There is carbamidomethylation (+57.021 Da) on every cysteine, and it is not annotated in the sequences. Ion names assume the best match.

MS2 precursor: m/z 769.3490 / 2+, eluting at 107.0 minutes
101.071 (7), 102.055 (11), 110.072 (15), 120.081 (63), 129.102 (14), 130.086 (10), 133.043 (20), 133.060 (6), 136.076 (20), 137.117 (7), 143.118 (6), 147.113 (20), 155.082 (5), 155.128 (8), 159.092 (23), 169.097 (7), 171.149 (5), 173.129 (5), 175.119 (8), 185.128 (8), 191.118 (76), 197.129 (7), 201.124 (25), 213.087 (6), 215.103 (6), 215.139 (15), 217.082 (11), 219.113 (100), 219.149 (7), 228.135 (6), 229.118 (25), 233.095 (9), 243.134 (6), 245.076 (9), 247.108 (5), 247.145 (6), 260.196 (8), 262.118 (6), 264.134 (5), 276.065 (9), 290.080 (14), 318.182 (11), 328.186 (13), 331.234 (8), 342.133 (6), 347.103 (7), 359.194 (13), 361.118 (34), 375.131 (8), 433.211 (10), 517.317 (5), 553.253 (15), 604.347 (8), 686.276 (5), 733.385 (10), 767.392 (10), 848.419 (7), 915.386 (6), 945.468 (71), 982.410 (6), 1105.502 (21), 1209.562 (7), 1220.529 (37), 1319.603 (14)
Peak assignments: 147.113 = y1 +K, 260.196 = y2 +L, 331.234 = y3 +A, 517.317 = y4 +W, 604.347 = y5 +S, 733.385 = y6 +E, 848.419 = y7 +D, 945.468 = y8 +P, 1105.502 = y9 +C, 553.253 = y9^2, 1220.529 = y10 +D, 1319.603 = y11 +V, 219.113 = b2 +AF, 318.182 = b3 +V, 433.211 = b4 +D, 129.102 = y1-H2O, 130.086 = y1-NH3, 191.118 = a2, 185.128 = internal AL, 213.087 = internal PD, 215.103 = internal VD, 217.082 = internal ES, 219.149 = internal FV-CO, 245.076 = internal DE, 247.145 = internal FV, 276.065 = internal DC, 342.133 = internal PDE, 375.131 = internal VDC, 686.276 = internal PDESWA, 102.055 = imm. E, 120.081 = imm. F, 133.043 = imm. C(cam), 159.092 = imm. W
Proposed sequence: AFVDCPDESWALK [probable, 90%]
PTMs: only the fixed ones; Elemental formula: C69H100N16O22S; Theoretical neutral mass: 1536.6919 Da; Mass error: -5.5 ppm; Share of listed intensity explained: 67%; Backbone bonds with an ion: 11 of 12; Protein: Insulin-like growth factor 2 mRNA-binding protein 3 (IGF2BP3, O00425); Observed mass: 1536.683 Da; Order not fixed by the main ion series: A1-F2

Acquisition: Sample species: Homo sapiens. Experimental condition: material: formalin-fixed paraffin-embedded tumor tissue; clinical group: diffuse large B-cell lymphoma; mixed: patient tumor and super-SILAC cell line standard; extract: tryptic peptides, strong anion exchange fractionation. The peptide ions were fragmented by HCD.